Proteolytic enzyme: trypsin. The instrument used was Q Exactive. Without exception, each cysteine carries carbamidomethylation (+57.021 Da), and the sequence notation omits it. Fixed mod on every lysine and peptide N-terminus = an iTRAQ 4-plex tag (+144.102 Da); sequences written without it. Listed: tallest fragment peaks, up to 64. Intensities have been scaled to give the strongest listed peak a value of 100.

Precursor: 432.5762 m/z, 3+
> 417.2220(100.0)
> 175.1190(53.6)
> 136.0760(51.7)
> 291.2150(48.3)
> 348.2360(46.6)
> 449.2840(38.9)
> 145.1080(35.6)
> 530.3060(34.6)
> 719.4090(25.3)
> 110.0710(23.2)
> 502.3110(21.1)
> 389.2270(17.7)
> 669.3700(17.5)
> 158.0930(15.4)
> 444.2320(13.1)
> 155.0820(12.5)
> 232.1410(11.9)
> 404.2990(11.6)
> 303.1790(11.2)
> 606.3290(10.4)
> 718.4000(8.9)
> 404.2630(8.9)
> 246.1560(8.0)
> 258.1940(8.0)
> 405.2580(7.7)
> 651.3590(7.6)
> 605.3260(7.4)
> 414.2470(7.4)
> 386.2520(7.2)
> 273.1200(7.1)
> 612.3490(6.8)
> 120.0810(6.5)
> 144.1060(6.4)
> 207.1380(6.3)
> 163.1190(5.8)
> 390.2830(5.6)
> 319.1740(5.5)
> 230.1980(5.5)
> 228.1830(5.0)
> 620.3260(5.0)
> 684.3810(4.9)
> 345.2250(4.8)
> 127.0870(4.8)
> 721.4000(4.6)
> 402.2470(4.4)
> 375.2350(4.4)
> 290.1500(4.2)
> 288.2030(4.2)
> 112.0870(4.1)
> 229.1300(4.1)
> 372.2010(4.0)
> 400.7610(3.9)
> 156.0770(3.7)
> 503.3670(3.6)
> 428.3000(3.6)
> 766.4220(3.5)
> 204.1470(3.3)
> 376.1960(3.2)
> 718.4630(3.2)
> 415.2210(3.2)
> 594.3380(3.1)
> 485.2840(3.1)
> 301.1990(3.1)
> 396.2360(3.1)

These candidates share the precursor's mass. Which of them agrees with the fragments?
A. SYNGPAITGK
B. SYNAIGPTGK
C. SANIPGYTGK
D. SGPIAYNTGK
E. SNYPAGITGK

C, that is, SANIPGYTGK. Match counts for b and y ions: 4 for A, 4 for B, 11 for C, 4 for D and 4 for E.

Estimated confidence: 0.99
Identified fragments:
int PG-CO 127.0870
imm Y 136.0760
tag ion 145.1080
int PG 155.0820
a1 204.1470
b1 232.1410
y1 291.2150
b2 303.1790
y2 348.2360
a3 389.2270
b3 417.2220
y3 449.2840
a4 502.3110
b4 530.3060
y4-H2O 594.3380
y4 612.3490
y5-H2O 651.3590
y5 669.3700
b6 684.3810
y6 766.4220